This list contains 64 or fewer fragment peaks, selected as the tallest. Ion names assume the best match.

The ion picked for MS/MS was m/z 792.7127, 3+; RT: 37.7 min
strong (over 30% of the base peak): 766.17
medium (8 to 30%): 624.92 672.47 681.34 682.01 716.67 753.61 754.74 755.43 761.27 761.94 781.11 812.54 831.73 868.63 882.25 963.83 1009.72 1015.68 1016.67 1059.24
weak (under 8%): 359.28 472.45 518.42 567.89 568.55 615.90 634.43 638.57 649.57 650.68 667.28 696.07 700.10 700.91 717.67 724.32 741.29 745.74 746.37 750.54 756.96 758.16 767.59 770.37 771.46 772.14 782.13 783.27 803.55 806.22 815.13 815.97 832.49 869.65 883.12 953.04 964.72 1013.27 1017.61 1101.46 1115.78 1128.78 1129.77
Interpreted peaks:
681.34  b12^2
1015.68  y9
754.74  b13^2
868.63  y8
753.61  y7
812.54  b14^2
1016.67  y9 13C
624.92  b11^2
1059.24  b19^2
1009.72  b18^2
672.47  b12-H2O^2
869.65  y8 13C
1115.78  b20^2
1128.78  y10
696.07  y12^2
1129.77  y10 13C
1101.46  b10
359.28  y3
472.45  y4
Assignment: GMEHGM[+15.9949]EPTDM[+15.9949]LFDPLALVIK
Probability: 75%
Other possibilities: GM[+15.9949]EHGMEPTDM[+15.9949]LFDPLALVIK 25%
Too few site-determining ions to place the modification firmly.
Protein's organism: Eubacterium limosum

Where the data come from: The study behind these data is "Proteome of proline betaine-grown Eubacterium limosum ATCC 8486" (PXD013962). Species: Eubacterium limosum. Sample conditions: strain: ATCC 8486; material: cells; medium: defined medium with 50 mM proline betaine; treatment: growth substrate proline betaine. Digestion enzyme: trypsin. Mass spectrometer: Orbitrap Fusion. Fragment masses are of low resolution, good to about 0.5 m/z.